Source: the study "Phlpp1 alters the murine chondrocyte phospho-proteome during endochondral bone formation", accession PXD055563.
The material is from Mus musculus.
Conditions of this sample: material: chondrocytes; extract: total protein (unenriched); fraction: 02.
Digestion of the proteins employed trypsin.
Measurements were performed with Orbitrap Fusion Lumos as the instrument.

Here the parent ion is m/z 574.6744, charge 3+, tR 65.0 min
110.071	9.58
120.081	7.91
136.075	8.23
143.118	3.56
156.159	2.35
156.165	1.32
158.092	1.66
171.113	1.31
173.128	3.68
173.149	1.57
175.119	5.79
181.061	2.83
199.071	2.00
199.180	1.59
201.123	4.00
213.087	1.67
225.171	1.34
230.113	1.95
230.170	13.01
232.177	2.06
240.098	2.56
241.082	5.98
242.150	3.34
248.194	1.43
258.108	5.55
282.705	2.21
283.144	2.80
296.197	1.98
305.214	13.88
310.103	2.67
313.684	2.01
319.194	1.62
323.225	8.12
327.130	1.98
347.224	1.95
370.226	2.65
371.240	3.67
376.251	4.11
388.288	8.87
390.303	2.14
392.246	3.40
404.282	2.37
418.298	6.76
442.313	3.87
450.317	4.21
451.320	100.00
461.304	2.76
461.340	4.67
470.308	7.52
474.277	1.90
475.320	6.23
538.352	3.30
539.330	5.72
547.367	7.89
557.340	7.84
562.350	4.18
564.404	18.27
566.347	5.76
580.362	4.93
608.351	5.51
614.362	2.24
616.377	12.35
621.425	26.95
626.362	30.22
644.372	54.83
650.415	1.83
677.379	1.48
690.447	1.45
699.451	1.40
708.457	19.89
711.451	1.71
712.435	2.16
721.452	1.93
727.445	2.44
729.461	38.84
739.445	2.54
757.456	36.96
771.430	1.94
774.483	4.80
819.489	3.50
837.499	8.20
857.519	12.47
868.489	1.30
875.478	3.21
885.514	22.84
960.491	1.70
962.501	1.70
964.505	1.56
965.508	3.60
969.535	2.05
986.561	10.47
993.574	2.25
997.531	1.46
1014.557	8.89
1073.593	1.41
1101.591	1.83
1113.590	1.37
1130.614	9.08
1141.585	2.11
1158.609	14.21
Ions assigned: 451.32 [y1]; 564.40 [y2]; 282.71 [y2^2+]; 621.43 [y3]; 708.46 [y4]; 837.50 [y5]; 371.24 [b3]; 470.31 [b4]; 557.34 [b5]; 644.37 [b6]; 757.46 [b7]; 885.51 [b8]; 1014.56 [b9]; 1101.59 [b10]; 1158.61 [b11]; 690.45 [y4-H2O]; 819.49 [y5-H2O]; 474.28 [y6-H2O^2+]; 539.33 [b5-H2O]; 626.36 [b6-H2O]; 313.68 [b6-H2O^2+]; 739.45 [b7-H2O]; 370.23 [b7-H2O^2+]; 868.49 [b8-NH3]; 997.53 [b9-NH3]; 1141.59 [b11-NH3]; 442.31 [a4]; 616.38 [a6]; 729.46 [a7]; 857.52 [a8]; 986.56 [a9]; 1073.59 [a10]; 1130.61 [a11]; 143.12 [int(GL-CO)]; 171.11 [int(GL)]; 173.13 [int(TV-CO)]; 201.12 [int(TV)]; 230.11 [int(QE-CO)]; 240.10 [int(QE-H2O)]; 242.15 [int(LQ)]; 258.11 [int(QE)]; 305.21 [intact tag]
Top hit: RLTVSSLQESGLK[+304.2071]
Estimated probability: 0.99
Mods: a TMTpro tag on K13 | Elemental formula: C68[13C]7H133N19[15N]2O24 | Error: +0.3 ppm | Intensity explained: 71% | Backbone bonds with an ion: 10 of 12 | Taxon: Mus musculus | Observed mass: 1721.001 Da | Order taken from the database: R1-T3